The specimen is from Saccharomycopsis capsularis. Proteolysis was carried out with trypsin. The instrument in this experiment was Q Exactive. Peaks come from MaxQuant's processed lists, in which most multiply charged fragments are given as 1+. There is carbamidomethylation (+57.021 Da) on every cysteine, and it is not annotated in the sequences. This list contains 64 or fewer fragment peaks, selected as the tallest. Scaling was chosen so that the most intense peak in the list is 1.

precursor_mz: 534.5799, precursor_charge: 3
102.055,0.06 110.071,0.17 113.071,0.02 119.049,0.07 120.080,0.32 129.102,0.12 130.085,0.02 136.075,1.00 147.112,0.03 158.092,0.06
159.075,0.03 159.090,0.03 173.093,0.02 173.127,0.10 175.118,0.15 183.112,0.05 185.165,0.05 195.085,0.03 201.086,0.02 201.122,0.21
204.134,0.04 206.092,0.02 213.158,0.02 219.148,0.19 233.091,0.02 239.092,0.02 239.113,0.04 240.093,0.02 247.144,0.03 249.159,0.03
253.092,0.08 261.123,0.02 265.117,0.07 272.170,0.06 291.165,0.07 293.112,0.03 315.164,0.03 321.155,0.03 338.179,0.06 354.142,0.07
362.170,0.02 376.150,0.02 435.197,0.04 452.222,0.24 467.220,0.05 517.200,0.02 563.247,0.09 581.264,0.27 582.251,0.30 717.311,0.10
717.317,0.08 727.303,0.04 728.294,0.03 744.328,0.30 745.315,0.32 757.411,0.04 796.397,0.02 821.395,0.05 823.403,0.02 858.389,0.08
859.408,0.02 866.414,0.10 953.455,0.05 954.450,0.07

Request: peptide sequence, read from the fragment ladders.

The neutral mass is 1600.718 Da for the 3+ precursor at m/z 534.5799.

y series, C-terminal residue first, counted from water plus a proton (19.018):
y1 175.118: +156.100 = R
y2 338.179: +163.061 = Y
y3 452.222: +114.043 = N
y4 581.264: +129.042 = E
y5 744.328: +163.064 = Y
The last y ion falls 857.40 short of MH+, which corresponds to residues left unassigned

b series (read from the N-terminus; start 1.007, a proton):
b 467.220: +466.213 = residues left unassigned
b 582.251: +115.031 = D
b 745.315: +163.064 = Y
b 858.389: +113.074 = L/I

Result: [466.213 Da]DYLYENYR, incomplete where a mass is shown. L is written for L/I.

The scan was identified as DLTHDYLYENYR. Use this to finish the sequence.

Gap 466.213 -> DLTH (466.218)
Its calculated mass is 1600.716 Da, and the precursor gives 1600.718.

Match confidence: very strong, 99%
Fragment matches: Y immonium (136.08) | b6 (745.32) | b5 (582.25) | y5 (744.33) | y4 (581.26) | y3 (452.22) | a2 (201.12) | H immonium (110.07) | y1 (175.12) | y4-18 (563.25) | a6 (717.32) | b7 (858.39) | HD internal (253.09) | YE-28 internal (265.12) | THD internal (354.14) | y1-17 (158.09) | y2 (338.18) | E immonium (102.06) | b4 (467.22) | TH internal (239.11) | y3-17 (435.20) | b6-18 (727.30) | y2-17 (321.16) | YE internal (293.11) | THDY internal (517.20)